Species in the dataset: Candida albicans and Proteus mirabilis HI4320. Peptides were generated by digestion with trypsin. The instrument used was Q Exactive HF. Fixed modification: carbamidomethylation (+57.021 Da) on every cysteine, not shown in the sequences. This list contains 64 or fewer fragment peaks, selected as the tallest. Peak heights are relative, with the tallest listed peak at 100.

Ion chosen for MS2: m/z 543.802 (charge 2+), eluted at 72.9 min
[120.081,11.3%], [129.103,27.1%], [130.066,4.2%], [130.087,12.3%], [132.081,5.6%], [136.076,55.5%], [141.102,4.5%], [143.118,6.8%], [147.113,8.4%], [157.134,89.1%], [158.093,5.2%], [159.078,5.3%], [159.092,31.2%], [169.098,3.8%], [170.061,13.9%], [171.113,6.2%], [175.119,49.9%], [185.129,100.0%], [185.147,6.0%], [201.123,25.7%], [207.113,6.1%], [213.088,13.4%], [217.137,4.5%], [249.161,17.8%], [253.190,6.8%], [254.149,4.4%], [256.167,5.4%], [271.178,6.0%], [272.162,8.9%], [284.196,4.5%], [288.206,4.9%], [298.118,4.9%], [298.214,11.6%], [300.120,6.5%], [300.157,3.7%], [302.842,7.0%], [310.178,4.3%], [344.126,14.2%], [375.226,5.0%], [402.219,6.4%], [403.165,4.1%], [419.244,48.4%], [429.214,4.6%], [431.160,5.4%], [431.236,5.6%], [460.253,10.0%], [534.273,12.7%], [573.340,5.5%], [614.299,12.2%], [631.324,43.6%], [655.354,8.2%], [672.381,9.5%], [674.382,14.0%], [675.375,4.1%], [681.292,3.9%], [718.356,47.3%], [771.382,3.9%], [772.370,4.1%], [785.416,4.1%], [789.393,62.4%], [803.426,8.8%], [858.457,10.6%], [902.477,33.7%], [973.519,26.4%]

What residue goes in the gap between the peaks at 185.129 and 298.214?
The two peaks differ by 113.085; this matches leucine or isoleucine (L/I), residue mass 113.084.

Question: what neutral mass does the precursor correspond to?
That works out to 1085.589 Da: (m/z − 1.00728) × 2.

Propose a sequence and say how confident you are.
IALASPDMIR
Assignment confidence: confident

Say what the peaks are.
{"b2": 185.129, "a2": 157.134, "y7": 789.393, "y1": 175.119, "y3": 419.244, "y6": 718.356, "y5": 631.324, "y8": 902.477, "y9": 973.519, "internal PDM": 344.126, "internal PD": 213.088, "y4": 534.273, "y5-NH3": 614.299, "b3": 298.214, "internal LAS": 272.162, "internal SPD": 300.120, "y3-NH3": 402.219, "y2-NH3": 271.178, "internal SPDM": 431.160, "internal ALA": 256.167, "internal AS": 159.078, "y1-NH3": 158.093, "y2": 288.206, "internal LAS-H2O": 254.149, "y7-NH3": 772.370, "y7-H2O": 771.382}